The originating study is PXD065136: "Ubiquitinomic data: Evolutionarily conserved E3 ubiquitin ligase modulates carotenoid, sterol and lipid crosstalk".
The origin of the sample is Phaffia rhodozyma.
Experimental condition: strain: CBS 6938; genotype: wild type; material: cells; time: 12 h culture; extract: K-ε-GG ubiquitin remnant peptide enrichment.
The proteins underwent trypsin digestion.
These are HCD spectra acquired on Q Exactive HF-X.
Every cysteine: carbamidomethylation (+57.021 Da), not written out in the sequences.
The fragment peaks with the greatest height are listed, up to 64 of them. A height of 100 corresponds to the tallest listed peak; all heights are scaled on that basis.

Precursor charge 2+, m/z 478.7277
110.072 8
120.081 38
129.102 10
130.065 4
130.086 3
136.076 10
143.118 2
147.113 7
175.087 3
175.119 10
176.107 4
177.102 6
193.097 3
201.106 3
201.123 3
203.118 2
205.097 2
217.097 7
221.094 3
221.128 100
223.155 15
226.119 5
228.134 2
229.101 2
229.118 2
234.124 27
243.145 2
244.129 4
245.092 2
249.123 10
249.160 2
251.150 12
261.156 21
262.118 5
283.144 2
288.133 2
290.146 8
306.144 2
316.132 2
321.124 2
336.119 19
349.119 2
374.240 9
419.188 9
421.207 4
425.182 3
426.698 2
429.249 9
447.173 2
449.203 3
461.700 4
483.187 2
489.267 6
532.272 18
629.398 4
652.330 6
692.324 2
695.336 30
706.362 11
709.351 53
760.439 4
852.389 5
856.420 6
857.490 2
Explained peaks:
m/z 120.081: imm. F
m/z 695.336: y5
m/z 234.124: a2
m/z 532.272: y4
m/z 175.119: y1
m/z 136.076: imm. Y
m/z 419.188: y3
m/z 290.146: y2
m/z 262.118: b2
m/z 425.182: b3
m/z 245.092: b2-NH3
Sequences that fit:
1. NFYIEDR [99%]
PTMs: none; Matched intensity: 28%; Bonds covered: 5 of 6; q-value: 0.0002; Species: Phaffia rhodozyma; Measured neutral mass: 955.441 Da; Order not fixed by the main ion series: N1-F2
Likely interfering peptide: TFGYDINK (2+, m/z 479.24): y1 147.113, b2 249.123, y2 261.156, b3 306.144, y3 374.240, y4 489.267, y5 652.330, y6 709.351, y7 856.420